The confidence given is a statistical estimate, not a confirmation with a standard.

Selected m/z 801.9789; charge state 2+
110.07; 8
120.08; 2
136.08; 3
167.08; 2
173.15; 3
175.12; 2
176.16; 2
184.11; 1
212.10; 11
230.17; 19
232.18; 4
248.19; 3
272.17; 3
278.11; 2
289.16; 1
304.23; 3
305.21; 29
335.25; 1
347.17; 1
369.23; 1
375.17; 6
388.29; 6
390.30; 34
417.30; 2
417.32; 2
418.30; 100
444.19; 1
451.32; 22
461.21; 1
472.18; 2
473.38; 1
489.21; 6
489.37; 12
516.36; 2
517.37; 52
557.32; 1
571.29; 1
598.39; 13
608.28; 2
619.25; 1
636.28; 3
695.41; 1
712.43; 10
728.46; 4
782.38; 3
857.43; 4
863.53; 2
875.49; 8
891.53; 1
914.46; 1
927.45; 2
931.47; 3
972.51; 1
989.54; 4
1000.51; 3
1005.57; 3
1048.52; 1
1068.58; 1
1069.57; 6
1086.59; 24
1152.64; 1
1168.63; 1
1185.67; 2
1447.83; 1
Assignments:
F immonium 120.08
Y immonium 136.08
internal-PN-CO 184.11
internal-PN 212.10
internal-NY 278.11
intact tag 305.21
internal-PNY 375.17
a1 390.30
b1 418.30
y1 451.32
internal-PNYN 489.21
a2 489.37
b2 517.37
y2 598.39
internal-PNYNF 636.28
y3-NH3 695.41
y3 712.43
b4 728.46
a5 863.53
y4 875.49
b5 891.53
y5-NH3 972.51
y5 989.54
b6 1005.57
y6-NH3 1069.57
y6 1086.59
b7 1152.64
y7-NH3 1168.63
y7 1185.67
Peptide candidates:
1. (tmtpro)-LVPNYNFK(tmtpro) | 99%
Formula: C64[13C]14H121N13[15N]4O18 | Theoretical neutral mass: 1601.9427 Da | Matched intensity: 79% | Bond coverage: 7 of 7 | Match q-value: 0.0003 | Taxon: Homo sapiens | Observed mass: 1601.943 Da | Residues whose order the peaks leave open: none

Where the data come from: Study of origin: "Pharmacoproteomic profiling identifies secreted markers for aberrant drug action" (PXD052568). The sample was taken from Homo sapiens. The study profiled the effects of 46 drugs and 8 tool compounds with different levels of liver-injury concern on the secretome of HepaRG hepatocyte-like cells, using TMT-based proteomics. Intracellular thermal proteome profiling was used to link dysregulated mechanisms to extracellular markers. The sample: strain: HepaRG. Digestion protease: trypsin.